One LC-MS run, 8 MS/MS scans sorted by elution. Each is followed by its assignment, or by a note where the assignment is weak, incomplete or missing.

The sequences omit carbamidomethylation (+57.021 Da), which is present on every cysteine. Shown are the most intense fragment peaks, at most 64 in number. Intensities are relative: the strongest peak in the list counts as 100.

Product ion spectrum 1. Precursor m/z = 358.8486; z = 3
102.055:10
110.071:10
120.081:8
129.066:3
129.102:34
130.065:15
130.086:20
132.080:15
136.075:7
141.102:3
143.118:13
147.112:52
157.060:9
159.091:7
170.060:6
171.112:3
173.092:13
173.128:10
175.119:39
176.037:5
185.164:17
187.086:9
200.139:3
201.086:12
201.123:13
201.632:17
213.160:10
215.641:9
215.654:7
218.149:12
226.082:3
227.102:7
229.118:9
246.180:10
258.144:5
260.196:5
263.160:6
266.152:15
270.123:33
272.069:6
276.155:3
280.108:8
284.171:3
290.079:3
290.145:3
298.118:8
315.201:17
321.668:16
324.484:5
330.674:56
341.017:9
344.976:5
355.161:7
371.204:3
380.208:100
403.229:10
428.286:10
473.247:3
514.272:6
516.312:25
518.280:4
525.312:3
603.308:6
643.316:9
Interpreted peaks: 175.119 = y1+ +R, 201.632 = y3++ +AR, 266.152 = y4++ +E, 330.674 = y5++ +E, 380.208 = y6++ +V, 473.247 = y7++ +W, 514.272 = y4-NH3+, 643.316 = y5-NH3+, 321.668 = y5-H2O++, 371.204 = y6-H2O++, 298.118 = b2-H2O+, 102.055 = a1+, 159.091 = imm W
Best match: EWVEEARR [95%]
Share of listed intensity explained: 36%
Bond coverage: 6 of 7
Stretches of unproven order: A6-R7

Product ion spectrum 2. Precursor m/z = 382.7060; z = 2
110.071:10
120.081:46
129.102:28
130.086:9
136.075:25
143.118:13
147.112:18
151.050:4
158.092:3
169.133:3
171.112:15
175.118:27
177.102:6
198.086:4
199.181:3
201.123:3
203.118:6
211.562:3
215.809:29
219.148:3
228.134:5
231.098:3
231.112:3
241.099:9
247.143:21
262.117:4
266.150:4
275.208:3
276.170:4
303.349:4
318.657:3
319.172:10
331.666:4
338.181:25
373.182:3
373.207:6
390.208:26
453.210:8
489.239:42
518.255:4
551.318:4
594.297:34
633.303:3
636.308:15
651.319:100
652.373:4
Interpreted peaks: 175.118 = y1+ +R, 319.172 = y3+ +GS, 390.208 = y4+ +A, 594.297 = y6+ +GF, 651.319 = y7+ +G, 171.112 = b2+ +LG, 228.134 = b3+ +G, 158.092 = y1-NH3+, 373.182 = y4-NH3+, 633.303 = y7-H2O+, 143.118 = a2+, 262.117 = GGF internal, 120.081 = imm F
Best match: LGGFAGSR [90%]
Share of listed intensity explained: 47%
Bond coverage: 6 of 7
Stretches of unproven order: G6-S7

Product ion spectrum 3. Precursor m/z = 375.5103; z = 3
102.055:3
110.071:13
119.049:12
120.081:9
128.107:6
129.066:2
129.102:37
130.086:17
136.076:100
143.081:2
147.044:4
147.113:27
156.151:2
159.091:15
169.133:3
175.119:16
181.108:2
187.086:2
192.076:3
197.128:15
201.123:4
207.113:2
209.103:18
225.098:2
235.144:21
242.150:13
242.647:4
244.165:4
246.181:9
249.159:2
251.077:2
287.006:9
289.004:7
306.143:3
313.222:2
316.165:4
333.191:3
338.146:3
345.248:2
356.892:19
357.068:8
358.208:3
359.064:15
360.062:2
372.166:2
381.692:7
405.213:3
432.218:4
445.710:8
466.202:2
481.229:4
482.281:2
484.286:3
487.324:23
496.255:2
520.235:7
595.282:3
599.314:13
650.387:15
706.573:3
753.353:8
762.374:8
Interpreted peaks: 147.113 = y1+ +K, 333.191 = y2+ +W, 496.255 = y3+ +Y, 753.353 = y5+ +EQ, 445.710 = y6++ +H, 481.229 = y7++ +A, 372.166 = b3+ +YAH, 129.102 = y1-H2O+, 130.086 = y1-NH3+, 316.165 = y2-NH3+, 207.113 = a2+, 338.146 = AHE internal, 466.202 = AHEQ internal, 102.055 = imm E, 110.071 = imm H, 136.076 = imm Y, 159.091 = imm W
Best match: YAHEQYWK [95%]
Share of listed intensity explained: 44%
Bond coverage: 6 of 7
Stretches of unproven order: E4-Q5

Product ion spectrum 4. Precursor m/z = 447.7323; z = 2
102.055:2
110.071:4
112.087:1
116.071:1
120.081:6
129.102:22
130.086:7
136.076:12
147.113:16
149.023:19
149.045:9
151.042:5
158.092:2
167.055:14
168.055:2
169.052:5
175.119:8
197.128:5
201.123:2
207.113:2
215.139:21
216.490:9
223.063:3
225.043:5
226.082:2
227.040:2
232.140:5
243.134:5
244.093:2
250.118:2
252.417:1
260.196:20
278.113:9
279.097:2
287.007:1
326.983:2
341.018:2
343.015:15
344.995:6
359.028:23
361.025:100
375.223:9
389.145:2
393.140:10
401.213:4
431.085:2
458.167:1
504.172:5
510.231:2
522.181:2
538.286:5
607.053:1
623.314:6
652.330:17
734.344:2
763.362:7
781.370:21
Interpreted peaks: 147.113 = y1+ +K, 260.196 = y2+ +L, 375.223 = y3+ +D, 538.286 = y4+ +Y, 652.330 = y5+ +N, 781.370 = y6+ +E, 243.134 = b2+ +IE, 129.102 = y1-H2O+, 130.086 = y1-NH3+, 763.362 = y6-H2O+, 215.139 = a2+, 393.140 = NYD internal, 522.181 = ENYD internal, 102.055 = imm E, 136.076 = imm Y
Best match: IENYDLK [98%]
Share of listed intensity explained: 37%
Bond coverage: 6 of 6
Stretches of unproven order: none

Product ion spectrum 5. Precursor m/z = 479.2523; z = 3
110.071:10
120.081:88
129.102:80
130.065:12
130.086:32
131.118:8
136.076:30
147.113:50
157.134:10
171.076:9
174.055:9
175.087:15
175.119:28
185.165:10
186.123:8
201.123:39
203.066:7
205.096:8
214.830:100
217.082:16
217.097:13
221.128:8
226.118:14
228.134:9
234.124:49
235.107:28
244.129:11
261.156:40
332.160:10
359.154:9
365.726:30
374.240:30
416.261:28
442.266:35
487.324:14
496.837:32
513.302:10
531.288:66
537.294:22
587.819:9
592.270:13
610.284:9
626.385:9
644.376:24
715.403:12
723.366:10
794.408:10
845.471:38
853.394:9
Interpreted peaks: 147.113 = y1+ +K, 261.156 = y2+ +N, 374.240 = y3+ +I, 487.324 = y4+ +I, 365.726 = y6++ +DK, 845.471 = y7+ +D, 537.294 = y9++ +DI, 587.819 = y10++ +T, 129.102 = y1-H2O+, 130.086 = y1-NH3+, 244.129 = y2-NH3+, 234.124 = a2+, 359.154 = DDK internal, 120.081 = imm F
Best match: NFTDIDDKIINK [99%]
Share of listed intensity explained: 43%
Bond coverage: 8 of 11
Stretches of unproven order: N1-F2, D4-I5, D7-K8

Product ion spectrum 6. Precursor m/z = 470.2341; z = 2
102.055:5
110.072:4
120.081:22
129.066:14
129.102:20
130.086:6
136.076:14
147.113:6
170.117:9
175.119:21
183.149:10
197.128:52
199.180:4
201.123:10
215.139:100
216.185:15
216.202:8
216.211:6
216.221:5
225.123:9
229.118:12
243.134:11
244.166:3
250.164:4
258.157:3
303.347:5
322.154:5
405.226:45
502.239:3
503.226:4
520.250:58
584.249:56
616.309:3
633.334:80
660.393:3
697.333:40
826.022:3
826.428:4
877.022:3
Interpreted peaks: 175.119 = y1+ +R, 322.154 = y2+ +M(+15.99), 584.249 = y4+ +DF, 697.333 = y5+ +L, 243.134 = b2+ +EI, 258.157 = y2-CH4SO+, 405.226 = y3-CH4SO+, 520.250 = y4-CH4SO+, 633.334 = y5-CH4SO+, 225.123 = b2-H2O+, 102.055 = a1+, 215.139 = a2+, 120.081 = imm F
Best match: EILDFM(+15.99)R [65%]

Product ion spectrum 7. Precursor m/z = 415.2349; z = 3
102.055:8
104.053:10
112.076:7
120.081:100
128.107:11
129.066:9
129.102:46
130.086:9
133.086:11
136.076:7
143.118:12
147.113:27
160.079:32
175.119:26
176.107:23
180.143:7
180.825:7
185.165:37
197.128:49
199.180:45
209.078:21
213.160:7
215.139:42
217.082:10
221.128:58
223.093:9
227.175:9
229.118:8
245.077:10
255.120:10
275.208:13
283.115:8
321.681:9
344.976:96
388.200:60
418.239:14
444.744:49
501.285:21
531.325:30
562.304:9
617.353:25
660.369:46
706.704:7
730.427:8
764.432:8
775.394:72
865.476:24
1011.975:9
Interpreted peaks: 175.119 = y1+ +R, 418.239 = y3+ +KD, 531.325 = y4+ +L, 660.369 = y5+ +E, 775.394 = y6+ +D, 388.200 = y6++, 444.744 = y7++ +I, 501.285 = y8++ +L, 321.681 = y5-H2O++, 102.055 = a1+, 215.139 = a2+
Best match: EILIDELKDR [99%]
Share of listed intensity explained: 32%
Bond coverage: 7 of 9
Stretches of unproven order: E1-I2, K8-D9

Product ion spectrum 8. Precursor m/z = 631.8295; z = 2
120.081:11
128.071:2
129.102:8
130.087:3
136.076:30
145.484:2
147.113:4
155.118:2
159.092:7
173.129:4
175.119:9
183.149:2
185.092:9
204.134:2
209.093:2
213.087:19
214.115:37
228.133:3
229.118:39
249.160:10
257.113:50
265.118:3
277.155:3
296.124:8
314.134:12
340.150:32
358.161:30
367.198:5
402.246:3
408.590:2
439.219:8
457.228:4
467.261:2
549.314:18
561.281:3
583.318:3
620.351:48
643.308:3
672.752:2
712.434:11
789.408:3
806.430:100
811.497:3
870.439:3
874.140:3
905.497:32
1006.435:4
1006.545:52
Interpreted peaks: none made
Best match: no reliable match

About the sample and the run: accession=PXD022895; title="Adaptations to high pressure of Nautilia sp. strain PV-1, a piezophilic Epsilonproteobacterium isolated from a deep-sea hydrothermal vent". Taxon: Nautilia sp. PV-1. Conditions of this sample: strain: PV-1; material: cells; genome: NZ_CP026530. The digesting enzyme was trypsin. Recorded on Q Exactive HF.